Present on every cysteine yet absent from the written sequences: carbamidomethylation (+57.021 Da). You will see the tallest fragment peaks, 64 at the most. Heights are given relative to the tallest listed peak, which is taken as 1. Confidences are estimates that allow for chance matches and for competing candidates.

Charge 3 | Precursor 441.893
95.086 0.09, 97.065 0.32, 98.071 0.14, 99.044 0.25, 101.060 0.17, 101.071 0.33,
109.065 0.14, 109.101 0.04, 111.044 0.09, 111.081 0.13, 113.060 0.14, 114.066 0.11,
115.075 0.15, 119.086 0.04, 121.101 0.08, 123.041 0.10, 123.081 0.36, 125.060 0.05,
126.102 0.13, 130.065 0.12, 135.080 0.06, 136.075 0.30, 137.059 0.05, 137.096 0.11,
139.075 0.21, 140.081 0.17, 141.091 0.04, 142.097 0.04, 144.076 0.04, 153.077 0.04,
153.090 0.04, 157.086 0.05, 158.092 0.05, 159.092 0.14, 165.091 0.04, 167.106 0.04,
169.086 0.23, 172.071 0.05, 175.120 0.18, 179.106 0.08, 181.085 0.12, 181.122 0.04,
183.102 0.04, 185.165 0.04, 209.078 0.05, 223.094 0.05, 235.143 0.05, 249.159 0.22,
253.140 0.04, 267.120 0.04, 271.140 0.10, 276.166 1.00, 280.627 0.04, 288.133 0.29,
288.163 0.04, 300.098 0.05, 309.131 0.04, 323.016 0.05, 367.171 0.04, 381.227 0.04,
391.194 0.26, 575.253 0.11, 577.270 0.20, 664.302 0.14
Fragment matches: 175.120 -> y1 +R, 276.166 -> y2 +T, 391.194 -> y3 +D, 577.270 -> y4 +W, 664.302 -> y5 +S, 158.092 -> y1-NH3, 280.627 -> y4-NH3^2, 249.159 -> a2, 271.140 -> internal-VGN, 136.075 -> imm(Y), 159.092 -> imm(W)
Candidates:
1. LYVGNLSWDTR (0.98)
Mods: none
Molecular formula: C60H90N16O18
Bond coverage: 5 of 10
Protein match: RRM domain-containing protein (CHLRE_09g392350v5, A0A2K3DDE6)
Protein's organism: Chlamydomonas reinhardtii
Neutral mass: 1322.657 Da

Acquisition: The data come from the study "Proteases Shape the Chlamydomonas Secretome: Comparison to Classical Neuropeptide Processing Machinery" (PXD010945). Derived from Chlamydomonas reinhardtii. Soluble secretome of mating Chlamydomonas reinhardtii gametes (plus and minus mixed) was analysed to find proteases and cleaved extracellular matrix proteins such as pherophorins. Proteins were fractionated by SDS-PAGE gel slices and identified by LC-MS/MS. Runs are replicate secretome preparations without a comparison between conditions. Experimental condition: material: soluble secretome of mating gametes; extract: SDS-PAGE gel slice, tryptic digest. The proteins had been digested by trypsin. Instrument = Orbitrap Fusion.